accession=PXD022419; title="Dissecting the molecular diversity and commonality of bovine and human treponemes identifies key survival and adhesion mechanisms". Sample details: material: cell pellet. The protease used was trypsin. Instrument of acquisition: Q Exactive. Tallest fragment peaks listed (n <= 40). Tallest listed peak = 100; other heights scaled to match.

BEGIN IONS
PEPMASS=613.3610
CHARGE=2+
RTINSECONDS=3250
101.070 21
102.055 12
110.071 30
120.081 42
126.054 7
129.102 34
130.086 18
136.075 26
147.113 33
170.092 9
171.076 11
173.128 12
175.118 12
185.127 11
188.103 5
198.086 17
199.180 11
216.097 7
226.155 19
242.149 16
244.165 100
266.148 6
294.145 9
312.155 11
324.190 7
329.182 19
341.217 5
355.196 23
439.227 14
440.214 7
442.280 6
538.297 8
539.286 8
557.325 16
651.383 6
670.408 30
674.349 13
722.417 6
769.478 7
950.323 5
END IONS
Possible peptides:
1) QSLQVLALEPK, probability 99%
PTMs: none | Calculated mass: 1224.7078 Da | Mass error: -0.3 ppm | Matched intensity: 69% | Cleavages seen: 7 of 10 | From protein: Metalloprotease TldD/E C-terminal domain-containing protein (HMPREF9195_00436, A0AA87NSM9) | Position in protein: 215-225 | Residues the ladder does not order: Q1-S2, A7-E9
Fragment assignments:
| m/z | ion |
|---|---|
| 244.165 | y2 |
| 129.102 | y1-H2O |
| 147.113 | y1 |
| 670.408 | y6 |
| 355.196 | y3-H2O |
| 101.070 | a1 |
| 329.182 | b3 |
| 226.155 | y2-H2O |
| 130.086 | y1-NH3 |
| 198.086 | b2-H2O |
| 242.149 | int. LQ |
| 557.325 | y5 |
| 439.227 | b4-H2O |
| 102.055 | imm(E) |
| 312.155 | b3-NH3 |
| 185.127 | int. LA |
| 538.297 | b5-H2O |
| 539.286 | b5-NH3 |
| 216.097 | b2 |
| 769.478 | y7 |
| 440.214 | b4-NH3 |
| 651.383 | b6-H2O |
| 722.417 | b7-H2O |
| 188.103 | a2 |
| 341.217 | int. LQV |